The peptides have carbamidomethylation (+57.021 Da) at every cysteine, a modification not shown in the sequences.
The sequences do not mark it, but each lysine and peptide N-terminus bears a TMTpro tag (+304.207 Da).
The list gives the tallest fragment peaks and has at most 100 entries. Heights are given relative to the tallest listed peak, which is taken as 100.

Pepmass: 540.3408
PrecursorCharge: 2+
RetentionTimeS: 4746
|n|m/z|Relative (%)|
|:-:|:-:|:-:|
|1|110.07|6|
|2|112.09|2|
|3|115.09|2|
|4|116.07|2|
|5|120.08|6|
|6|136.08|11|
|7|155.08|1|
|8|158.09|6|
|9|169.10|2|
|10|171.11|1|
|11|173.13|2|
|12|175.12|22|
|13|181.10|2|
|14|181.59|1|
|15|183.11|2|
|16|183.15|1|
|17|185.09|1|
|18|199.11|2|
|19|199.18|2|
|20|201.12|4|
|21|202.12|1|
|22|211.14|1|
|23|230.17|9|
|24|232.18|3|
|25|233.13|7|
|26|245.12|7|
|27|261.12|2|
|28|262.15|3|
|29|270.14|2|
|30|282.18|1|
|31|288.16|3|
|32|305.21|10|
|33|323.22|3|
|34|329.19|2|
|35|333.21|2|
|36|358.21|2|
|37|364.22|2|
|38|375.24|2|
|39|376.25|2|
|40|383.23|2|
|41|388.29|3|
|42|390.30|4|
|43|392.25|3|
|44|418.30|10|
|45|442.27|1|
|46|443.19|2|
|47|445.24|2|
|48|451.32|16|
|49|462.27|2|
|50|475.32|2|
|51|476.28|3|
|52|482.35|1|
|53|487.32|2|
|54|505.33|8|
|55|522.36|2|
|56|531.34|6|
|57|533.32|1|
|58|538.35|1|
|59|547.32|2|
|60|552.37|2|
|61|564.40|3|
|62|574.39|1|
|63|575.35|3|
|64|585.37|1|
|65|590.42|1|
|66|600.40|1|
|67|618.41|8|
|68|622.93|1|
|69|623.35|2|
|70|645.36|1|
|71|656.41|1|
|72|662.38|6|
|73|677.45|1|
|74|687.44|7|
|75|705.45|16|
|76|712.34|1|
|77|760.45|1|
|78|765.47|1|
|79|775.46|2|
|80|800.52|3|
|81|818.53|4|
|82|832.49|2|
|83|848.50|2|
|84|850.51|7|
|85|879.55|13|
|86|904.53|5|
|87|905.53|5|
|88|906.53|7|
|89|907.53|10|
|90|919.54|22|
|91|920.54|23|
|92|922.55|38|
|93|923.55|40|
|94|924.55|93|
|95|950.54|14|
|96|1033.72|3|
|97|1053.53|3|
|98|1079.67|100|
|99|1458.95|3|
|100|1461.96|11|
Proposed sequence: LSLSLSR (50%); else ISLSLSR (50%)
The sequence fits with Ile and with Leu.
Explained peaks (best match): y1 = 175.12; y2 = 262.15; y3 = 375.24; y4 = 462.27; y5 = 575.35; y6 = 662.38; b1 = 418.30; b2 = 505.33; b3 = 618.41; b4 = 705.45; b5 = 818.53; y1-NH3 = 158.09; y2-NH3 = 245.12; y3-NH3 = 358.21; y4-NH3 = 445.24; y6-NH3 = 645.36; b2-H2O = 487.32; b3-H2O = 600.40; b4-H2O = 687.44; b5-H2O = 800.52; a1 = 390.30; a3 = 590.42; a4 = 677.45; prec-H2O++ = 531.34; prec = 1079.67; immonium R-NH3 = 112.09; intact tag = 305.21

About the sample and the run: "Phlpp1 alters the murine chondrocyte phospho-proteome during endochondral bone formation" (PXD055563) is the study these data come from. The sample was taken from Mus musculus. Conditions of this sample: material: chondrocytes; extract: total protein (unenriched); fraction: 04. Digestion protease: trypsin. Instrument: Orbitrap Fusion Lumos.